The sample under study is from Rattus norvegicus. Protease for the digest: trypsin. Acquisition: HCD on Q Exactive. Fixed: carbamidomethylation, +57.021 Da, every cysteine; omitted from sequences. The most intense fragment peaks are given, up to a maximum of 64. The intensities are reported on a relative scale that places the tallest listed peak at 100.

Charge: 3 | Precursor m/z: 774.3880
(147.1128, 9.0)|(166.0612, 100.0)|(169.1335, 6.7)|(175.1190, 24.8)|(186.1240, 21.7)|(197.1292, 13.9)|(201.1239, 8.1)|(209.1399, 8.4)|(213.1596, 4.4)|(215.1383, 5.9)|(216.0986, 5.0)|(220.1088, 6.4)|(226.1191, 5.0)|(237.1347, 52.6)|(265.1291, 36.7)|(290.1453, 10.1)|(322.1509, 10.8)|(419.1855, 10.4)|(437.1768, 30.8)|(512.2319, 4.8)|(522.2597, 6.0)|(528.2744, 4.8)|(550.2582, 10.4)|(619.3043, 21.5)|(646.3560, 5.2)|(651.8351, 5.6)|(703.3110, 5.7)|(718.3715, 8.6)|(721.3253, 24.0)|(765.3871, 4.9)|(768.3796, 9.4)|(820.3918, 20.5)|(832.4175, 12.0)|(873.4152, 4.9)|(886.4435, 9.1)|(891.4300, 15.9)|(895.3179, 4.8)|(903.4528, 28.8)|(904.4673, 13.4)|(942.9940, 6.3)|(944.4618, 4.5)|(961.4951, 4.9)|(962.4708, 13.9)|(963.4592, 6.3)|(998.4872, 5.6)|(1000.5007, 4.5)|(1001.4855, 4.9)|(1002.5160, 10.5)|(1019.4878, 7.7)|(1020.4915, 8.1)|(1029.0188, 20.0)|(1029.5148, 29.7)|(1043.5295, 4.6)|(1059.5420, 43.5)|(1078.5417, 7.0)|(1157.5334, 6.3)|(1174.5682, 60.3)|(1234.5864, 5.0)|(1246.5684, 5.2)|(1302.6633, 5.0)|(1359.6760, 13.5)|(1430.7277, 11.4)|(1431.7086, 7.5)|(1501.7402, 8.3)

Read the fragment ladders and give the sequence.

Precursor m/z 774.3880, charge 3+, neutral mass 2320.142 Da.

y series | from C-terminus | start H2O + H+ (19.018):
y1 175.1190: +156.1012 = R
y2 290.1453: +115.0263 = D
y3 419.1855: +129.0402 = E
y5 619.3043: +200.1188 = possibly L/I + S, or T + V (order not shown)
y6 718.3715: +99.0672 = V
y7 832.4175: +114.0460 = N
y8 903.4528: +71.0353 = A
y9 1002.5160: +99.0632 = V
y10 1059.5420: +57.0260 = G
y11 1174.5682: +115.0262 = D
y12 1302.6633: +128.0951 = K
y13 1359.6760: +57.0127 = G
y14 1430.7277: +71.0517 = A
Beyond the last y ion, up to the whole peptide (MH+): 890.42 = an open gap

For the b series, read from the N-terminus and start from a proton (1.007):
b1 166.0612: +165.0539 = H with the terminal +27.99
b2 265.1291: +99.0679 = V
b3 322.1509: +57.0218 = G
b4 437.1768: +115.0259 = D
b5 550.2582: +113.0814 = L/I
b7 721.3253: +171.0671 = possibly G + N (order not shown)
b8 820.3918: +99.0665 = V
b9 891.4300: +71.0382 = A
b10 962.4708: +71.0408 = A
b11 1019.4878: +57.0170 = G

Partial sequence: [Formyl]-HVGDL(171.0671 Da)VAAGKDGVANV(200.1188 Da)EDR. L is written for L/I.

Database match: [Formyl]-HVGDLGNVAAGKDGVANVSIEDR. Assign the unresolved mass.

171.0671 Da is GN, whose residues add up to 171.064.
200.1188 Da is SI, whose residues add up to 200.116.
Total: 2320.141 Da calculated, 2320.142 Da from the precursor.

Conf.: 90%
Annotated peaks: 175.1190 -> y(1), 290.1453 -> y(2), 419.1855 -> y(3), 619.3043 -> y(5), 718.3715 -> y(6), 832.4175 -> y(7), 903.4528 -> y(8), 1002.5160 -> y(9), 1059.5420 -> y(10), 1174.5682 -> y(11), 1302.6633 -> y(12), 651.8351 -> y(12)^2, 1359.6760 -> y(13), 1430.7277 -> y(14), 886.4435 -> y(18)^2, 942.9940 -> y(19)^2, 1000.5007 -> y(20)^2, 1029.0188 -> y(21)^2, 1078.5417 -> y(22)^2, 166.0612 -> b(1), 265.1291 -> b(2), 322.1509 -> b(3), 437.1768 -> b(4), 550.2582 -> b(5), 721.3253 -> b(7), 820.3918 -> b(8), 891.4300 -> b(9), 962.4708 -> b(10), 1019.4878 -> b(11), 1157.5334 -> y(11)-NH3, 1020.4915 -> y(21)-NH3^2, 703.3110 -> b(7)-H2O, 873.4152 -> b(9)-H2O, 944.4618 -> b(10)-H2O, 1001.4855 -> b(11)-H2O, 237.1347 -> a(2), 768.3796 -> parent-H2O^3, 186.1240 -> internal GK, 201.1239 -> internal SI, 1029.5148 -> y(21)^2 iso1